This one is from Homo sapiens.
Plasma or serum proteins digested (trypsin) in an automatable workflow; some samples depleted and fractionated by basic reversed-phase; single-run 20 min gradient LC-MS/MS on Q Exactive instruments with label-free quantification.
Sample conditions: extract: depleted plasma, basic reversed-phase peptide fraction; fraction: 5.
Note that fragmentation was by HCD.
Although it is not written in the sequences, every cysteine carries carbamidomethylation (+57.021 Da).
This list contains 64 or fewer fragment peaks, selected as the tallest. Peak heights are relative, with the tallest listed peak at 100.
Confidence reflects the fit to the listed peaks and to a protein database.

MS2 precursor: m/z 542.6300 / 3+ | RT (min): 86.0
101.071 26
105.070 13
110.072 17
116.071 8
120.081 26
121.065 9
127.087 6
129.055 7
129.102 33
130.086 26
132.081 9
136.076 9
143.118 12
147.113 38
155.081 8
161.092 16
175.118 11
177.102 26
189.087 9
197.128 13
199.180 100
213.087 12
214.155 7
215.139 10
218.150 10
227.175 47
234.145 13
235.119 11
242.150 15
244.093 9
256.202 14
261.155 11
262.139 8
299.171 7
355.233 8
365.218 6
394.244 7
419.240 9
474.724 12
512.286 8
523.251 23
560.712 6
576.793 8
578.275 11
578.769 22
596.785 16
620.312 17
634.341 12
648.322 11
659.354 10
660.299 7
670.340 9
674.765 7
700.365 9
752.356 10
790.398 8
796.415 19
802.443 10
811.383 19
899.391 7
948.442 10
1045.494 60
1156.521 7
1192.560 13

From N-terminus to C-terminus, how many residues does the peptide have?
The peptide has 14 residues.

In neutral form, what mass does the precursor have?
Computed: 1624.868 Da. Method: (m/z − 1.00728) × 3.

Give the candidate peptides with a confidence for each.
#1 LLLIQPHYASDLDK (confidence 0.90)

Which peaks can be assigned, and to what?
101.07 → imm Q
110.07 → imm H
129.10 → y1-18
130.09 → y1-17
136.08 → imm Y
147.11 → y1
199.18 → a2
214.16 → IQ-28 internal
227.18 → b2
235.12 → PH internal
242.15 → IQ internal
262.14 → y2
355.23 → LIQ internal
474.72 → y8^2+
523.25 → y9^2+
578.28 → y10-18^2+
578.77 → y10-17^2+
648.32 → y6
700.37 → y12^2+
811.38 → y7
948.44 → y8
1045.49 → y9
1156.52 → y10-17

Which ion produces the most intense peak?
That's a2 at m/z 199.180, in other words the first 2 residues (LL), charge 1+, minus CO.

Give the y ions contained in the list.
y1, y2, y6, y7, y8, y9 and y12.

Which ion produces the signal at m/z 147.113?
The signal at m/z 147.113 corresponds to y1, namely the last residue (K), charge 1+.